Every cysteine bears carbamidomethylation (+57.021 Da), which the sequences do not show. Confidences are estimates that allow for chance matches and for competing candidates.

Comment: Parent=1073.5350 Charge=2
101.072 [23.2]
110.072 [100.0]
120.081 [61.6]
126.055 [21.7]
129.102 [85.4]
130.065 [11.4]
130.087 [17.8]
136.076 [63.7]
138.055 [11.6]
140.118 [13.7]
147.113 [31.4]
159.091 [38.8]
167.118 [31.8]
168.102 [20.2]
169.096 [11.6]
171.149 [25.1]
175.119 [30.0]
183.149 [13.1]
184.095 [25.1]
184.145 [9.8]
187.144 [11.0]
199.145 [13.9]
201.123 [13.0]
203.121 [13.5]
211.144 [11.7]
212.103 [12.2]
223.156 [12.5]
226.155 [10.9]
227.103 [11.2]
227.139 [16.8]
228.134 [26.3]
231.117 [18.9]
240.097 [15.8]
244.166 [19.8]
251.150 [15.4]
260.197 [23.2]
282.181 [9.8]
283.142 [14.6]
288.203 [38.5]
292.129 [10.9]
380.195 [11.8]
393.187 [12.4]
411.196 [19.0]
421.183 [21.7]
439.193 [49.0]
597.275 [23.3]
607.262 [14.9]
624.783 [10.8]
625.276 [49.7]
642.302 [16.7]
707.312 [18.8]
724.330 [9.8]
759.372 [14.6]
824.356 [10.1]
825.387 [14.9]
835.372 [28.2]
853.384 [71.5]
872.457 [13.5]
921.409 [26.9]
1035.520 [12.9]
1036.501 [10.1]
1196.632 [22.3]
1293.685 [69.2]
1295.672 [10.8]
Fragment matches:
110.072,imm(H)
129.102,y1-H2O+
853.384,b6+
1293.685,y11+
625.276,b5+
439.193,b4+
159.091,imm(W)
147.113,y1+
835.372,b6-H2O+
597.275,a5+
260.197,y2+
1196.632,y10+
421.183,b4-H2O+
411.196,a4+
707.312,internal PPPWND
130.087,y1-NH3+
825.387,a6+
607.262,b5-H2O+
Peptide call: ETAHWK[Succinyl]PPPWNDVDILK (prob. 90%)
Modified residues: succinylation on K6
Chemical formula: C100H144N24O29
Precursor error: +1.1 ppm
Share of listed intensity explained: 46%
Bond coverage: 6 of 16
Protein match: NADH dehydrogenase [ubiquinone] iron-sulfur protein 2, mitochondrial (Ndufs2, Q91WD5)
Protein positions: 57-73
Species: Mus musculus
Observed mass: 2145.055 Da

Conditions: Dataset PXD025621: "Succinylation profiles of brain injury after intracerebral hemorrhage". In terms of species, the sample is from Mus musculus. Brain tissue lysed in urea buffer with nicotinamide and trichostatin A, trypsin-digested, succinyllysine peptides enriched with antibody beads, C18 ZipTip desalting; EASY-nLC 1200 reverse-phase gradient, Q Exactive HF(-X) data-dependent HCD, label-free quantification. Recorded for this sample: strain: C57BL/6; material: brain tissue; treatment: sham (saline injection); time: 3 days after surgery; extract: succinyllysine-enriched peptides. Protein cleavage by trypsin. The fragmentation method was HCD, and the measurements were made on Q Exactive HF.